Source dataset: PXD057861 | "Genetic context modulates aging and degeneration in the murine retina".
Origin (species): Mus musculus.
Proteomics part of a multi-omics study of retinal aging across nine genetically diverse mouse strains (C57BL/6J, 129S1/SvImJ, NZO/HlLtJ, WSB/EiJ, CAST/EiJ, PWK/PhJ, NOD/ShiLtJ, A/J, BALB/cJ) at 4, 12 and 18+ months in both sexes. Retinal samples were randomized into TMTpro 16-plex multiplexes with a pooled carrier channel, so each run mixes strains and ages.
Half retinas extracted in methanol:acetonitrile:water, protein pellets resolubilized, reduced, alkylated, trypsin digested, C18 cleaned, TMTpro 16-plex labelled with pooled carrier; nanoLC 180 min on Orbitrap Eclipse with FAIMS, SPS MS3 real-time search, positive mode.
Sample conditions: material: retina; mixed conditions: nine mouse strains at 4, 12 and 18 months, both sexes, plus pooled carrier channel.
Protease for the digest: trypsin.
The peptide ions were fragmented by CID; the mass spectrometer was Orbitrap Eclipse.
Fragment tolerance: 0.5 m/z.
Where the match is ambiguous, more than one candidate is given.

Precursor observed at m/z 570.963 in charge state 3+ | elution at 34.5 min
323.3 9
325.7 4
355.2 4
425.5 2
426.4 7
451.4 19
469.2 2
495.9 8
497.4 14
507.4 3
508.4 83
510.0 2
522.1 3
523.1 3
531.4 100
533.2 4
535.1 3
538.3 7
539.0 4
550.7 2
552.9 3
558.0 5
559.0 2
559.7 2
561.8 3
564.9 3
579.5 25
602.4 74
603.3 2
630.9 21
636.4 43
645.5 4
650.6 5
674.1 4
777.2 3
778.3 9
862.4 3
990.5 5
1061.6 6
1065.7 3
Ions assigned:
y1	451.4
y2	508.4
y3	579.5
y4	650.6
y6²⁺	425.5
b6	636.4
b8	862.4
b9	990.5
b9²⁺	495.9
b10	1061.6
b10²⁺	531.4
b13²⁺	630.9
y10²⁺ or b12²⁺	602.4
Candidate peptides: {"[Acetyl]-AEQHGAPEQAAAGK[TMTpro]": "near certain, 99%"}
Chemical formula: C66[13C]7H116N20[15N]2O25; Theoretical neutral mass: 1709.8658 Da; Explained intensity: 77%; Cleavages seen: 7 of 13; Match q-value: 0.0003; Protein's organism: Mus musculus; Residues the ladder does not order: A1-A6, P7-E8